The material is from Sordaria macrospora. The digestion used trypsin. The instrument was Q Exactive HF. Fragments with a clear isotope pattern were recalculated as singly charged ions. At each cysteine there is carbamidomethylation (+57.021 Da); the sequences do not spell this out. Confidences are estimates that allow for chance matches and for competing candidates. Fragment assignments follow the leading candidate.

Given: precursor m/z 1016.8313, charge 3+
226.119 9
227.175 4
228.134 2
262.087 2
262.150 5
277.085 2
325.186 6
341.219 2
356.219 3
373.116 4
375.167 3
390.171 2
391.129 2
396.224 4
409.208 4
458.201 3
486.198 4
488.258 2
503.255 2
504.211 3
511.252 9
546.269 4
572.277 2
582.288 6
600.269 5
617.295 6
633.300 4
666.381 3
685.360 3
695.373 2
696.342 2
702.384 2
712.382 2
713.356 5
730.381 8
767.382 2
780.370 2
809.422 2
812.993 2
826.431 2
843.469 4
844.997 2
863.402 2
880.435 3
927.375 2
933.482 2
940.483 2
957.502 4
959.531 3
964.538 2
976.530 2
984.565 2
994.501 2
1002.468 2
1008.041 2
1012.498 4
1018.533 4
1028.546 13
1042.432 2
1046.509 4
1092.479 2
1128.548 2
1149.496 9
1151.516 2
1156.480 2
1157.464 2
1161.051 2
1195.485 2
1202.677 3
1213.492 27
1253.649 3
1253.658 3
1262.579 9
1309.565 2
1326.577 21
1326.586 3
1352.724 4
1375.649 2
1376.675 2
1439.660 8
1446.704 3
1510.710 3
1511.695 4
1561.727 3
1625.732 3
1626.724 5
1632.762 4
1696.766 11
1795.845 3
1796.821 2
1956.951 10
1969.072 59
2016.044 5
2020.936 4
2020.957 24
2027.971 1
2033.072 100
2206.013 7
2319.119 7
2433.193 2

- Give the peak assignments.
  y3 +FDK: 409.208
y4 +H: 546.269
y5 +S: 633.300
y6 +F: 780.370
y8 +DM[Oxidation]: 1042.432
y9 +N: 1156.480
y10 +G: 1213.492
y11 +L: 1326.577
y12 +I: 1439.660
y13 +A: 1510.710
y14 +D: 1625.732
y15 +A: 1696.766
y16 +V: 1795.845
y18 +PQ: 2020.936
y19^2 +A: 1046.509
y20 +N: 2206.013
y21 +L: 2319.119
b2 +LL: 227.175
b3 +E: 356.219
b4 +M[Oxidation]: 503.255
b5 +N: 617.295
b6 +L: 730.381
b7 +L: 843.469
b8 +N: 957.502
b9 +A: 1028.546
b11 +PQ: 1253.658
b12 +V: 1352.724
y7-CH4SO: 863.402
y9-CH4SO: 1092.479
y10-CH4SO: 1149.496
y10-H2O: 1195.485
y11-CH4SO: 1262.579
y11-NH3: 1309.565
y13-CH4SO: 1446.704
y14-CH4SO: 1561.727
y15-CH4SO: 1632.762
y18-CH4SO: 1956.951
y18-NH3^2: 1002.468
b5-NH3: 600.269
b6-CH4SO: 666.381
b6-H2O: 712.382
b6-NH3: 713.356
b7-NH3: 826.431
b8-NH3: 940.483
a6: 702.384
int PQV: 325.186
int NLL: 341.219
int EM[Oxidation]N-H2O: 373.116
int M[Oxidation]NL: 375.167
int LEM[Oxidation]: 390.171
int EM[Oxidation]N: 391.129
int LNAP: 396.224
int M[Oxidation]NLL: 488.258
int LEM[Oxidation]N: 504.211
int PQVAD: 511.252
int PQVADA: 582.288
y14 isotope: 1626.724

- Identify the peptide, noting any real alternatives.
  LLEM[Oxidation]NLLNAPQVADAILGNDM[Oxidation]FSHFDK [0.99]

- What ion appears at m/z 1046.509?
  The signal at m/z 1046.509 corresponds to y19^2, namely the last 19 residues (APQVADAILGNDMFSHFDK), charge 2+.

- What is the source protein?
  Clathrin heavy chain (SMACR_05963, A0A8S8ZQY1), residues 588 to 614.

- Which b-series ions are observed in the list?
  b2, b3, b4, b5, b6, b7, b8, b9, b11 and b12.

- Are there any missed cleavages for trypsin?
  None.